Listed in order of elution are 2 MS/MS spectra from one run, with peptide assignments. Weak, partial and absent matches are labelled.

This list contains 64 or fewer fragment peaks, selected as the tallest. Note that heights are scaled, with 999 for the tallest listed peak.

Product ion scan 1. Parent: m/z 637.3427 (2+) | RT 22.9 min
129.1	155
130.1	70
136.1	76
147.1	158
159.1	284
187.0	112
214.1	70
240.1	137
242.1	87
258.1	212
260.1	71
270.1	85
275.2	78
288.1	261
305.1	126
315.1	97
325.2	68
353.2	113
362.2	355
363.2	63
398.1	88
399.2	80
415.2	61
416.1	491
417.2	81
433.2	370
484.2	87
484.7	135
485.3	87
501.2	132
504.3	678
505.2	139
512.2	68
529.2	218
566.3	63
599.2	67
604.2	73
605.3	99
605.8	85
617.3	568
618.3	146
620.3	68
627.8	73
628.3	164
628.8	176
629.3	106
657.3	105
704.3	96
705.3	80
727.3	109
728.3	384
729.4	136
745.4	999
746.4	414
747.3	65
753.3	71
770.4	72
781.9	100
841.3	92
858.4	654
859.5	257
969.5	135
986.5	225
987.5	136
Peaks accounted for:
- 147.1: y1 +K
- 275.2: y2 +Q
- 362.2: y3 +S
- 433.2: y4 +A
- 504.3: y5 +A
- 617.3: y6 +L
- 859.5: y8 +EL
- 159.1: b2 +GT
- 657.3: b6
- 770.4: b7 +L
- 841.3: b8 +A
- 129.1: y1-H2O
- 258.1: y2-NH3
- 969.5: y9-H2O
- 270.1: b3-NH3
- 398.1: b4-NH3
- 753.3: b7-NH3
- 628.3: precursor-H2O++
- 363.2: y3 13C
- 505.2: y5 13C
- 618.3: y6 13C
Peptide: GTQQELLAASQK
Match confidence: fairly high, 95%
Modifications: none
Explained intensity: 38%
Bond coverage: 8 of 11
Neutral mass: 1272.671 Da

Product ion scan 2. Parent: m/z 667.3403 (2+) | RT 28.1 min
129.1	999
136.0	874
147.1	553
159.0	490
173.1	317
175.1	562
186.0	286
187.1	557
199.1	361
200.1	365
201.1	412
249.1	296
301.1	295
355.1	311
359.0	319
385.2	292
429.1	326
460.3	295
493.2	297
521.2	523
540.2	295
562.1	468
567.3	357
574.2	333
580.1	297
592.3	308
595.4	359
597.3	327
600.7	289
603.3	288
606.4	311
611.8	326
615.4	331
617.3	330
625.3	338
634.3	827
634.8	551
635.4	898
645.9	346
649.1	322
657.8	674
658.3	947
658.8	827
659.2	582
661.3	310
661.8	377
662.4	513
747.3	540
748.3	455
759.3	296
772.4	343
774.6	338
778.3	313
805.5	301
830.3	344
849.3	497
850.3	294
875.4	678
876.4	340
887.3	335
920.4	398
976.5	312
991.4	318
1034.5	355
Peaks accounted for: none made
Peptide: unidentified
Neutral mass: 1332.666 Da

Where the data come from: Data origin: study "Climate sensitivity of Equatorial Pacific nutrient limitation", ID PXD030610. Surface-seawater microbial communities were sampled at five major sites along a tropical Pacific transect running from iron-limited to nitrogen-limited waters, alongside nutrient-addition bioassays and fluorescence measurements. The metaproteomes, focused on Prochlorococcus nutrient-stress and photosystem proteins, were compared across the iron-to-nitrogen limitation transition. Experimental condition: organism: marine plankton community; material: filtered near-surface seawater particles. Protein digestion was performed with trypsin. Measured on Orbitrap Fusion. MS2 resolution: low (0.5 m/z tolerance).